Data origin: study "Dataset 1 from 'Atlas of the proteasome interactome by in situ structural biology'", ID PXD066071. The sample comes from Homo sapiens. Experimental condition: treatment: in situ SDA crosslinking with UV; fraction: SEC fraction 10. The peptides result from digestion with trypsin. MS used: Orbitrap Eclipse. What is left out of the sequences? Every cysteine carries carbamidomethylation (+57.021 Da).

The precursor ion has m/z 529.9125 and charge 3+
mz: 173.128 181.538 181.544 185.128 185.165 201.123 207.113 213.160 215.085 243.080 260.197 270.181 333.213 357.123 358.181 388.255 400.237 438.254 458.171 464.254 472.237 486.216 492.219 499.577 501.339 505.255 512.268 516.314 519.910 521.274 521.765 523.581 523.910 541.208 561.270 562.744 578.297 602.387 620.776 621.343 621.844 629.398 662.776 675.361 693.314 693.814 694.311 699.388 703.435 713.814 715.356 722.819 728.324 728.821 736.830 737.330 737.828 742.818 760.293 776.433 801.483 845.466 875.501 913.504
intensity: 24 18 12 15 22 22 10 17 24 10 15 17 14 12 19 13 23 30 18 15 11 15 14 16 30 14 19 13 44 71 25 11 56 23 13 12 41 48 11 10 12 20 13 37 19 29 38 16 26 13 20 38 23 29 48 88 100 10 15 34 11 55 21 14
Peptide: ISFCLDIHNMSVK + an aluminium ion in place of three protons (+23.958 Da) (site open), fairly high, 90%
Protein match: 26S proteasome non-ATPase regulatory subunit 3 (PSMD3, O43242)
Residues: 480-492
Observed mass: 1586.716 Da
Fragment assignments: a(2) at 173.13 | b(2) at 201.12 | y(3) at 333.21 | y(6)++ at 358.18 | y(4) at 464.25 | y(12)+++ at 492.22 | prec-H2O+++ at 523.91 | y(5)-NH3 at 561.27 | b(9)++ at 562.74 | y(5) at 578.30 | y(10)++ at 620.78 | b(11)-H2O++ at 662.78 | y(11)++ at 694.31 | y(6) at 715.36 | y(12)-H2O++ at 728.82 | y(12)++ at 737.83 | b(6) at 760.29